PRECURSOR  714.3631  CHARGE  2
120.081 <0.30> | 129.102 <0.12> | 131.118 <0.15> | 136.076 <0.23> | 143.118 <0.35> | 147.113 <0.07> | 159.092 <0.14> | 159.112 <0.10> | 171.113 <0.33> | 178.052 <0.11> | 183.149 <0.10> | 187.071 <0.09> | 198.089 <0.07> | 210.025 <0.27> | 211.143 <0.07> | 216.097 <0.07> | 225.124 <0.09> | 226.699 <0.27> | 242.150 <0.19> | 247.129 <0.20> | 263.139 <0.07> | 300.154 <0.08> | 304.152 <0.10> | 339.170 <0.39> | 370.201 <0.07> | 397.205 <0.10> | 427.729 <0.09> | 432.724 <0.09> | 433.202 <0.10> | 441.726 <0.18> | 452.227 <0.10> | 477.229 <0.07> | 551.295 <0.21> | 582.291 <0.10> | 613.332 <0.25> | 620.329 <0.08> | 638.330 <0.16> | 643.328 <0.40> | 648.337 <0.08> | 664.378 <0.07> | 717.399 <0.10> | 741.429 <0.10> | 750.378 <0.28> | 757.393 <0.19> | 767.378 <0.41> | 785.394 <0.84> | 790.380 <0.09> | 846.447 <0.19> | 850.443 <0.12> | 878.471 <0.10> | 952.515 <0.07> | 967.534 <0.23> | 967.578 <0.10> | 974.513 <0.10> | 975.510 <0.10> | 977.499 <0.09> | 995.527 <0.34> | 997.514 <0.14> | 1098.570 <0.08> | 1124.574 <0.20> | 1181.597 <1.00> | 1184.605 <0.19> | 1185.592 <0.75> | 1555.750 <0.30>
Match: INSHVSFPLEGLD [very strong]
Mods: none
Chemical formula: C64H98N16O21
Theoretical neutral mass: 1426.7092 Da
Error: +1.7 ppm
Intensity explained: 41%
From protein: Ubiquitin carboxyl-terminal hydrolase 20 (USP20, Q9Y2K6)
Taxon: Homo sapiens
Observed mass: 1426.712 Da
Matched peaks:
- imm(F), 120.081
- y2, 247.129
- internal LEG, 300.154
- y3, 304.152
- internal PLEG, 397.205
- b8-H2O++, 432.724
- b8++, 441.726
- b4, 452.227
- b5, 551.295
- b11-H2O++, 582.291
- b6, 638.330
- y6, 643.328
- b7-H2O, 767.378
- b7, 785.394
- a9, 967.534
- b9, 995.527
- b10, 1124.574
- b11, 1181.597

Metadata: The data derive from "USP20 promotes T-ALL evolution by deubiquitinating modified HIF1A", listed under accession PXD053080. The biological source of the sample is Homo sapiens. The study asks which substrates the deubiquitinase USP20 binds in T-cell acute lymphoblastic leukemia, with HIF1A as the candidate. Experimental condition: material: cell lysate immunoprecipitate; genotype: USP20-Flag overexpression; treatment: anti-Flag (USP20-Flag) pull-down. The protease here was trypsin. MS used: Orbitrap Exploris 480. Peaks come from MaxQuant's processed lists, in which most multiply charged fragments are given as 1+.